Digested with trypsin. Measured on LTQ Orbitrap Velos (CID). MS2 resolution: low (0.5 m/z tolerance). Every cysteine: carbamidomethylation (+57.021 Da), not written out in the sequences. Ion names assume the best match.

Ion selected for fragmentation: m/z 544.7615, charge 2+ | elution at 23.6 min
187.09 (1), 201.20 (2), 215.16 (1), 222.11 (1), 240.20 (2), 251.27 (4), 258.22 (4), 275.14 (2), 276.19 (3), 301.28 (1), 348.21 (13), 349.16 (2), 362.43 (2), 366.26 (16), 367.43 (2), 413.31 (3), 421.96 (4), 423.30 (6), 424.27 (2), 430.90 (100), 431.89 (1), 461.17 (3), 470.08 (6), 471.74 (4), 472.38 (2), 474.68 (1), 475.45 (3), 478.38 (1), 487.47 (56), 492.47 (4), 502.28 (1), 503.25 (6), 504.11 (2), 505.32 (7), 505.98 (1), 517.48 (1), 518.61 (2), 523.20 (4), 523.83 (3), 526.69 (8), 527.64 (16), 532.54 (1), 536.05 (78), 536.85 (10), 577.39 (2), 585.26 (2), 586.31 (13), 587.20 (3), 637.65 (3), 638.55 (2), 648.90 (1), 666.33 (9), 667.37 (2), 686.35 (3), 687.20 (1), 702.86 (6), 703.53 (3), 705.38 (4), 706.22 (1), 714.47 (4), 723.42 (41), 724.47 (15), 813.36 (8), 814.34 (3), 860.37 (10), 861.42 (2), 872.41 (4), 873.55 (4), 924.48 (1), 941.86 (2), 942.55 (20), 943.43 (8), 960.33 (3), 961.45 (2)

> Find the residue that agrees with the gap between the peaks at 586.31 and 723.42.
The interval measures 137.11 and matches histidine (H), residue mass 137.06.

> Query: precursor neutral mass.
It is 1087.508 Da, since (m/z − 1.00728) × 2 gives that value.

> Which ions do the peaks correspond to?
- 201.20: a2
- 258.22: y2-H2O
- 276.19: y2
- 348.21: b3-H2O
- 366.26: b3
- 367.43: b3 isotope
- 423.30: y3
- 424.27: y3 isotope
- 430.90: y6^2
- 487.47: y7^2
- 503.25: b4
- 504.11: b4 isotope
- 536.05: precursor-H2O^2
- 586.31: y4
- 587.20: y4 isotope
- 666.33: b5
- 667.37: b5 isotope
- 705.38: y5-H2O
- 706.22: y5-H2O isotope
- 723.42: y5
- 724.47: y5 isotope
- 813.36: b6
- 814.34: b6 isotope
- 860.37: y6
- 861.42: y6 isotope
- 942.55: b7
- 943.43: b7 isotope

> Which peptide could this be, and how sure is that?
DLHHYFEK
Probability correct: 99%

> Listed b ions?
b3, b4, b5, b6 and b7.

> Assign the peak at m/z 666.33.
mz=666.33; ion=b5; description=the first 5 residues (DLHHY), charge 1+